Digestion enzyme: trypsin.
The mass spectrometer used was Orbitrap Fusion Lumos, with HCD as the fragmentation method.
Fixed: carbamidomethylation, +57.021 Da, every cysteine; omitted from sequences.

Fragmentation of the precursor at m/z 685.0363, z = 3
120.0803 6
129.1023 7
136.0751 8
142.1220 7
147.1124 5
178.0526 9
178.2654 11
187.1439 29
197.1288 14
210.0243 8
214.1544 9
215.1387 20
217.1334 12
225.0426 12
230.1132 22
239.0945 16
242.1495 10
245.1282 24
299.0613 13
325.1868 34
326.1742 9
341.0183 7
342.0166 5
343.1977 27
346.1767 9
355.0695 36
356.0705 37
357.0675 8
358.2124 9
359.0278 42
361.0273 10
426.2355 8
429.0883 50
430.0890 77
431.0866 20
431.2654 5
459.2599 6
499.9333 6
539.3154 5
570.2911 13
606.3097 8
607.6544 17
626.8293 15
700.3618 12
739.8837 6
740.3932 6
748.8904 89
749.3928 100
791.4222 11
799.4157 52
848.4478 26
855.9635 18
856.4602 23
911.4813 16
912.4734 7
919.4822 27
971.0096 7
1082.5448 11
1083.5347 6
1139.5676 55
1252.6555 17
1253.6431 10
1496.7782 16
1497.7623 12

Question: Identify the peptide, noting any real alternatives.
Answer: ITQLTPFIGYAGGKTQTEK (prob. 99%)

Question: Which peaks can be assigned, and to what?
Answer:
imm(F)	120.08
y1-H2O	129.10
imm(Y)	136.08
y1	147.11
a2	187.14
b2-H2O	197.13
int(QL-CO)	214.15
b2	215.14
int(PF-CO)	217.13
int(TQ)	230.11
int(QL)	242.15
int(PF)	245.13
b3-H2O	325.19
b3-NH3	326.17
b3	343.20
int(TPF)	346.18
int(PFI)	358.21
int(LTPF)	459.26
b5-H2O	539.32
y11 2+	570.29
y5	606.31
y12 2+	626.83
y13 2+	700.36
y14-H2O 2+	739.88
y14 2+	748.89
y14 2+ 13C	749.39
y7	791.42
y15 2+	799.42
y8	848.45
y16 2+	855.96
y16 2+ 13C	856.46
y17-NH3 2+	911.48
y9	919.48
y10	1082.54
y11	1139.57
y12	1252.66
y14	1496.78

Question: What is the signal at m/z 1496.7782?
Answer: For m/z 1496.7782, the assignment is y14: the last 14 residues (PFIGYAGGKTQTEK), charge 1+.

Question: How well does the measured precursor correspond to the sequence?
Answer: Theory gives m/z 685.0370; the error is then -1.0 ppm.

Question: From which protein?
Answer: Long-chain fatty acid transport protein 2 (Slc27a2, O35488), residues 429 to 447.

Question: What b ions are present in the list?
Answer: b2 and b3.